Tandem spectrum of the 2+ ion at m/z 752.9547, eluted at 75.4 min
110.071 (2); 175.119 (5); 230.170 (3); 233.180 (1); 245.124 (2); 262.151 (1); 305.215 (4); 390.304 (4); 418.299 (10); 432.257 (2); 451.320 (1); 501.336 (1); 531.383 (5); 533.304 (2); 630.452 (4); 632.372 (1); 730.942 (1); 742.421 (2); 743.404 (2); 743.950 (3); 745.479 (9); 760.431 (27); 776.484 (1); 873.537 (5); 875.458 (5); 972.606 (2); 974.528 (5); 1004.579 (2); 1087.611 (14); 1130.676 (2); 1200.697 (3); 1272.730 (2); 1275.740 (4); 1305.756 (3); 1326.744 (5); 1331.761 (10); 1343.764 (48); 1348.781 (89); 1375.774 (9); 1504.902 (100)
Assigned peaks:
y1 +R 175.119
y2 +S 262.151
y4 +GI 432.257
y5 +T 533.304
y6 +V 632.372
y7 +Q 760.431
y8 +D 875.458
y9 +V 974.528
y10 +L 1087.611
b1 +(tmtpro)-I 418.299
b2 +L 531.383
b3 +V 630.452
b4 +D 745.479
b5 +Q 873.537
b6 +V 972.606
b8 +TG 1130.676
y2-NH3 245.124
y7-H2O 742.421
y7-NH3 743.404
a1 390.304
prec-H2O++ 743.950
prec 1504.902
tag ion 305.215
Peptide call: (tmtpro)-ILVDQVTGISR
Conf.: 99%
Next best: none in contention
Calculated monoisotopic mass: 1503.8945 Da
Precursor mass error: +0.2 ppm
Share of listed intensity explained: 54%
Bond coverage: 10 of 10
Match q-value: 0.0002
Measured neutral mass: 1503.895 Da
Residues whose order the peaks leave open: none

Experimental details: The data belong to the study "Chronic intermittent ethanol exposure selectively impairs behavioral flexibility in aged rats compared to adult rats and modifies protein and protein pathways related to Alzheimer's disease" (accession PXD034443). Organism(s): Rattus norvegicus. Proteins were proteolysed with trypsin. The experiment used Q Exactive HF as its mass spectrometer.